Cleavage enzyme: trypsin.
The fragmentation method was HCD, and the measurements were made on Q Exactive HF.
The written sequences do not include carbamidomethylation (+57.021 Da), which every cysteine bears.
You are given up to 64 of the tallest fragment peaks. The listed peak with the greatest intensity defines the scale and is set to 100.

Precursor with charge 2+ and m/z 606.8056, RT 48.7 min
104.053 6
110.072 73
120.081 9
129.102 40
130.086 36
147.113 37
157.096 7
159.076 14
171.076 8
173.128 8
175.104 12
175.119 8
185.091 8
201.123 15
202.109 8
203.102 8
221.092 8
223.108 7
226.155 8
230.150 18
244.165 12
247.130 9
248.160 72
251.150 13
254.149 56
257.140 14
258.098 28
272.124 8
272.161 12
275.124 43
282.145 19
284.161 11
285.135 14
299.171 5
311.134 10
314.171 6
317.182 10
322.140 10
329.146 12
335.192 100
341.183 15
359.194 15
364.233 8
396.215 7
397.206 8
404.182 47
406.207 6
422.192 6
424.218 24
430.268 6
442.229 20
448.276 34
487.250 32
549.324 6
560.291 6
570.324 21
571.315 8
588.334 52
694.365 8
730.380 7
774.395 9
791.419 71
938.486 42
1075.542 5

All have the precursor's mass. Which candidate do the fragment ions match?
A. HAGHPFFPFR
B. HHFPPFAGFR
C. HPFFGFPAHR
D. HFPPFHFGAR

B: HHFPPFAGFR. Series b and y, matched ions: 2 for A, 8 for B, 3 for C and 3 for D.

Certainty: 99%
Peak annotations:
110.072	imm(H)
120.081	imm(F)
175.119	y1
247.130	a2
275.124	b2
396.215	y7(2+)
404.182	b3-H2O
422.192	b3
694.365	y6
774.395	y7-NH3
791.419	y7
938.486	y8
1075.542	y9